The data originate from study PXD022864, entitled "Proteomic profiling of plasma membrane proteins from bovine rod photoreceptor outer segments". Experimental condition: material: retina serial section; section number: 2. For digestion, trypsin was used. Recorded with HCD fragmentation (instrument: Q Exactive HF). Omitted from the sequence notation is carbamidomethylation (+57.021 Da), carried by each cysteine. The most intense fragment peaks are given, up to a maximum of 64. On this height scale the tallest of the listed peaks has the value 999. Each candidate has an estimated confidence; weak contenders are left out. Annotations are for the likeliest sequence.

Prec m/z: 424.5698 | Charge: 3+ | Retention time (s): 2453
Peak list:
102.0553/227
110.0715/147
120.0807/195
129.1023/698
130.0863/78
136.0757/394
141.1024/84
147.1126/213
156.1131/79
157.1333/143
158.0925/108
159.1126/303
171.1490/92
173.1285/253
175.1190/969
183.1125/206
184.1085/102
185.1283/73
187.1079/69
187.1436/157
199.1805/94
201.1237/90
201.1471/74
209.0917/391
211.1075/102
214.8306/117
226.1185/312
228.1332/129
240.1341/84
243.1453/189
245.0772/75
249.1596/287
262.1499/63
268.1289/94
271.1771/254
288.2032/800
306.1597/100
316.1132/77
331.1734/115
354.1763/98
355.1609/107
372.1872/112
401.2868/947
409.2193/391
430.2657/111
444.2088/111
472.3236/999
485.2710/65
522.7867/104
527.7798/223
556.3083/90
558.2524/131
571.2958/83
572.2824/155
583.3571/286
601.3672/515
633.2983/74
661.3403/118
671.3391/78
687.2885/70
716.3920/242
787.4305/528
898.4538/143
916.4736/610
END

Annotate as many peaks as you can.
imm. E = 102.0553, AL-28 internal = 157.1333, y1-17 = 158.0925, y1 = 175.1190, AL internal = 185.1283, y3^2+ = 201.1471, b2-17 = 211.1075, b2 = 228.1332, NK internal = 243.1453, DE internal = 245.0772, y2-17 = 271.1771, y2 = 288.2032, y8^3+ = 306.1597, EAD internal = 316.1132, NKE-18 internal = 354.1763, NKE internal = 372.1872, y3 = 401.2868, KEAD internal = 444.2088, y4 = 472.3236, b4 = 485.2710, y9^2+ = 522.7867, b5 = 556.3083, y10-17^2+ = 571.2958, y5-18 = 583.3571, y5 = 601.3672, b6 = 671.3391, y6 = 716.3920, y7 = 787.4305, y8-18 = 898.4538, y8 = 916.4736

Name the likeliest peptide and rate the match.
LNKEADEALLR (99%)